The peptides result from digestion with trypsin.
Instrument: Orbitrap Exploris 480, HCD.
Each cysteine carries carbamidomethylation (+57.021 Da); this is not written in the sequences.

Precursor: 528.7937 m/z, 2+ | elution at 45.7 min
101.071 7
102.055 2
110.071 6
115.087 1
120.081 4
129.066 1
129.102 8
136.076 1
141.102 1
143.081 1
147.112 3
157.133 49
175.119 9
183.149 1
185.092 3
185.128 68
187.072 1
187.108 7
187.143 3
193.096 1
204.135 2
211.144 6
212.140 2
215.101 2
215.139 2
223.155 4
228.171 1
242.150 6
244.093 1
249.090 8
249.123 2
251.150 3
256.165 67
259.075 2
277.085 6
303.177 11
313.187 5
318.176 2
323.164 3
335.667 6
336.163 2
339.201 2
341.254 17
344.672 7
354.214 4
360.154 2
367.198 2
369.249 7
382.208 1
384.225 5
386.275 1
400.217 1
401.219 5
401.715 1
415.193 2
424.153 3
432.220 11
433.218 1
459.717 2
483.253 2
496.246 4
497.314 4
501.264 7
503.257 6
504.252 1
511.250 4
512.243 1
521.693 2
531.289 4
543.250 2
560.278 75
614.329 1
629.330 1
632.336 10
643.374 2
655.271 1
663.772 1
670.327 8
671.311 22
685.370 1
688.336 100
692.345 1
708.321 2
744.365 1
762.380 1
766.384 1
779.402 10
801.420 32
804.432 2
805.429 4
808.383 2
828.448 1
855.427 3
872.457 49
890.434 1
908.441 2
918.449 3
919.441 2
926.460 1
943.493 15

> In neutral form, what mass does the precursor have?
The expression (m/z − 1.00728) × 2 evaluates to 1055.573 Da.

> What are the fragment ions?
175.119 -> y1 +R, 303.177 -> y2 +Q, 432.220 -> y3 +E, 503.257 -> y4 +A, 560.278 -> y5 +G, 688.336 -> y6 +Q, 344.672 -> y6^2, 801.420 -> y7 +I, 872.457 -> y8 +A, 943.493 -> y9 +A, 185.128 -> b2 +LA, 256.165 -> b3 +A, 369.249 -> b4 +I, 415.193 -> y3-17, 543.250 -> y5-17, 670.327 -> y6-18, 671.311 -> y6-17, 335.667 -> y6-18^2, 855.427 -> y8-17, 926.460 -> y9-17, 157.133 -> a2, 228.171 -> a3, 341.254 -> a4, 115.087 -> int AA-28, 129.066 -> int GA, 143.081 -> int AA, 242.150 -> int IQ, 313.187 -> int AIQ, 384.225 -> int AAIQ, 101.071 -> immonium Q, 102.055 -> immonium E

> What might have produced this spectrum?
LAAIQGAEQR, probability 99%
Likely interfering peptide: M(+15.99)EFTVNNGK, charge 2, m/z 528.24; its peaks: 147.112 -> y1, 204.135 -> y2, 277.085 -> b2, 318.176 -> y3, 424.153 -> b3, 531.289 -> y5, 632.336 -> y6, 779.402 -> y7, 908.441 -> y8